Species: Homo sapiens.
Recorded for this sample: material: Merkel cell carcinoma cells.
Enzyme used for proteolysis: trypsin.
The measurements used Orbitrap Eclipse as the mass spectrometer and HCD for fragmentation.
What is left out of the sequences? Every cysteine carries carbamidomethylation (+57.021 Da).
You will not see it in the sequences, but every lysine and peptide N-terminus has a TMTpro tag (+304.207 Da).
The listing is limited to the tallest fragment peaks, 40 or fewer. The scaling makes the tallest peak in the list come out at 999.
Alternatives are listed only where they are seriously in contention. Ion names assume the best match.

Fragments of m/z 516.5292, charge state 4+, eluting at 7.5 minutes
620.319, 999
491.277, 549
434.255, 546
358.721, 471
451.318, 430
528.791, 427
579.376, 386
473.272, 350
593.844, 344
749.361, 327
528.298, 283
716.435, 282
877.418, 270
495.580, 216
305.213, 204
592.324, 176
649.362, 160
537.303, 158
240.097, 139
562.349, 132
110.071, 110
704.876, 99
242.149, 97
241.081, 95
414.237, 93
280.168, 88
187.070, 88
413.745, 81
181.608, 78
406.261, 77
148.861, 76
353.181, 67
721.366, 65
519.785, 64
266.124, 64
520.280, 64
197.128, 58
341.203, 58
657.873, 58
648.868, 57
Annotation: 451.32 y1 +K; 579.38 y2 +Q; 716.44 y3 +H; 358.72 y3++; 473.27 y5++ +TQ; 537.30 y6++ +Q; 593.84 y7++ +L; 657.87 y8++ +Q; 434.26 b1 +E; 491.28 b2 +G; 620.32 b3 +E; 749.36 b4 +E; 877.42 b5 +Q; 562.35 y2-NH3; 414.24 y4-NH3++; 528.30 y6-H2O++; 528.79 y6-NH3++; 648.87 y8-H2O++; 649.36 y8-NH3++; 406.26 a1; 592.32 a3; 721.37 a4; 187.07 int(GE); 242.15 int(QL); 266.12 int(QH); 110.07 imm(H); 305.21 intact tag
Leading candidate: EGEEQLQTQHQK
P(correct): 0.99
Mods: only the fixed ones
Mass error: -3.1 ppm
Bonds covered: 10 of 11
Species: Homo sapiens
Measured neutral mass: 2062.088 Da